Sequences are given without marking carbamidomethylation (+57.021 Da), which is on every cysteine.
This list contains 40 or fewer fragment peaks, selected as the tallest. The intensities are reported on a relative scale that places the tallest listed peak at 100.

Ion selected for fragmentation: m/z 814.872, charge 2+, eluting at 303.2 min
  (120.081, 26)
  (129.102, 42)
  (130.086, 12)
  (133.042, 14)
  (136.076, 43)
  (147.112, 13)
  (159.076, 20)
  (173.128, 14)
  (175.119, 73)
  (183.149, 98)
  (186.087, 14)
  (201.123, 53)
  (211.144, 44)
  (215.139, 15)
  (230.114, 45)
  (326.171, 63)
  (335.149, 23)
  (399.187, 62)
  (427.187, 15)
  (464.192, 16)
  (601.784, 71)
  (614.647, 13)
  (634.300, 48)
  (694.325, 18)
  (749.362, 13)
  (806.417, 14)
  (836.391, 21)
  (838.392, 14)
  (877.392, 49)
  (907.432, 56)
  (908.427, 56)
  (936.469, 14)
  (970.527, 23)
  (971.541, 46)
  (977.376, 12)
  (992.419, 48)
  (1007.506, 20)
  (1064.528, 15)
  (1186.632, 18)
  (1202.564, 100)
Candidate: [-17.0265]-QSDIPIDGWAVECR
Assignment confidence: confident
Elemental formula: C70H105N19O24S
Theoretical neutral mass: 1627.7301 Da
Explained intensity: 42%
Backbone bonds with an ion: 7 of 13
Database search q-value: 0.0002
Order taken from the database: Q1-I4, P5-I6, G8-W9, A10-V11
Peaks accounted for: [(133.04, "imm. C(cam)"), (175.12, "y1"), (326.17, "int. DIP"), (335.15, "y2"), (399.19, "a4"), (427.19, "b4"), (464.19, "y3"), (601.78, "y10++"), (634.30, "y5"), (877.39, "y7"), (992.42, "y8"), (1202.56, "y10")]
Apparently also in the isolation window: HVGDLGNIEANEQGVASINMTDR, 3+, precursor 814.05. Ions: y6 749.36, b8 806.42, y7 836.39, y8 907.43

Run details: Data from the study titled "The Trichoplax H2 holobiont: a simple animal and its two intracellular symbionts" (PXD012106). The sample was obtained from Trichoplax sp. H2. Recorded for this sample: material: whole animals. The protein sample was treated with trypsin for digestion. MS/MS on Q Exactive, fragmentation by HCD.